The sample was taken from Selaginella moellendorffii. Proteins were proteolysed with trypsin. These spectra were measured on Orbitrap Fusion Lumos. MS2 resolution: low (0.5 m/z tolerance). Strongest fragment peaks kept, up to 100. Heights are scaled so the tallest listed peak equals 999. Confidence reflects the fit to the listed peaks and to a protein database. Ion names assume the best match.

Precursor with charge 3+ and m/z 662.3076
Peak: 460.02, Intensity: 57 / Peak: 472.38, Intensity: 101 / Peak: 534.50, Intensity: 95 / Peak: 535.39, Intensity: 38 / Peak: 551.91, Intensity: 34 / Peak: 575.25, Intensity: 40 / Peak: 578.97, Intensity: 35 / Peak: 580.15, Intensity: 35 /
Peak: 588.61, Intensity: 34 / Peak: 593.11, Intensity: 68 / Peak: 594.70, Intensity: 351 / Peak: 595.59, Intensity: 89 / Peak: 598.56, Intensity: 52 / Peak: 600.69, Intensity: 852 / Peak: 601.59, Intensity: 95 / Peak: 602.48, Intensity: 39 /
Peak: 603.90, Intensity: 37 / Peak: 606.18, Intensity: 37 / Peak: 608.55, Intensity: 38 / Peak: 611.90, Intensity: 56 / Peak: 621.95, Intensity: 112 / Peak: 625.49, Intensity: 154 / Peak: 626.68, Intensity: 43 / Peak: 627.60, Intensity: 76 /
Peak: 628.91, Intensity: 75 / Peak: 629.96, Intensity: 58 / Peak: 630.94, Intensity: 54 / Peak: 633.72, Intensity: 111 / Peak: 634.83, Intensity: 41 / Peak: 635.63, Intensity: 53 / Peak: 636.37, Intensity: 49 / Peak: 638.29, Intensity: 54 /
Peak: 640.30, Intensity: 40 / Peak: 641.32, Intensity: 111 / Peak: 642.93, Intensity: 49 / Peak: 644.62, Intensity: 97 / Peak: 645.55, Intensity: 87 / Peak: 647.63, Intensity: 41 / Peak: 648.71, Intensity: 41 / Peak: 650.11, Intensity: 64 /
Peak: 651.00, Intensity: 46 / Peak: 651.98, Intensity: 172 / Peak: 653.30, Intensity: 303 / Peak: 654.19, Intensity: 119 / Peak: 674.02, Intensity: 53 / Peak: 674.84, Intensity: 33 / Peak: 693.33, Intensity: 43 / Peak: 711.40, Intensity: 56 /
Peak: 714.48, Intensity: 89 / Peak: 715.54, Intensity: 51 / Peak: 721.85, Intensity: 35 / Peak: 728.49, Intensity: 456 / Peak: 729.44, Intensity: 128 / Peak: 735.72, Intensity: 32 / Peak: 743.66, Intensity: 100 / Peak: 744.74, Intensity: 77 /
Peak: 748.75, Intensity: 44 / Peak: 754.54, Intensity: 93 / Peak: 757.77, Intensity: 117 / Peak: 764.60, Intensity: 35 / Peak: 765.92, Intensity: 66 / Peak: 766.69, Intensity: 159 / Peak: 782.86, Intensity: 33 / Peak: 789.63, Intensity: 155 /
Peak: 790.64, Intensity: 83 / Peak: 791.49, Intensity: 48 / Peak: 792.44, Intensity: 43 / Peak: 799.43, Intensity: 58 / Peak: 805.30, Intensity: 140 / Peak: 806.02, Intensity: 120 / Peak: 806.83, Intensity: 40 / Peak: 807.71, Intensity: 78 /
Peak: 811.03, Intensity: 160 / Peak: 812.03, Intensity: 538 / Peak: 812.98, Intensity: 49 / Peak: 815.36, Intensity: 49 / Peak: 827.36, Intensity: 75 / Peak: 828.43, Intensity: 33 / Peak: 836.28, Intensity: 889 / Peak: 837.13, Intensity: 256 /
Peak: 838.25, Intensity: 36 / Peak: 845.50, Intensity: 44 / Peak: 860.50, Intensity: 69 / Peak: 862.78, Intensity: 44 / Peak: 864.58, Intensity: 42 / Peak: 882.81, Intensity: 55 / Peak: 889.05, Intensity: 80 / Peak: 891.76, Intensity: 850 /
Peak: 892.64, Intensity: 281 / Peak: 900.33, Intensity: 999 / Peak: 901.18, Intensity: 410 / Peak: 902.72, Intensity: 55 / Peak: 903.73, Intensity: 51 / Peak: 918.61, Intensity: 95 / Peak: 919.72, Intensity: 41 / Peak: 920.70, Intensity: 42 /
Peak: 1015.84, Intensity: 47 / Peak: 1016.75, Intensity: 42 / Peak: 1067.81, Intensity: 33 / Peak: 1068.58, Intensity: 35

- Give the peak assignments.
  900.33 y15++ | 836.28 y14++ | 600.69 y15+++ | 806.02 b14++ | 757.77 b13++ | 472.38 y4+ | 743.66 y12++ | 918.61 y8+ | 534.50 b9++ | 714.48 y6+ | 715.54 y6+ isotope | 919.72 y8+ isotope

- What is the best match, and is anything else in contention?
  SVQGQDHWEGM[+15.9949]LEPLDK [0.98]

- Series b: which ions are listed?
  b9, b13 and b14.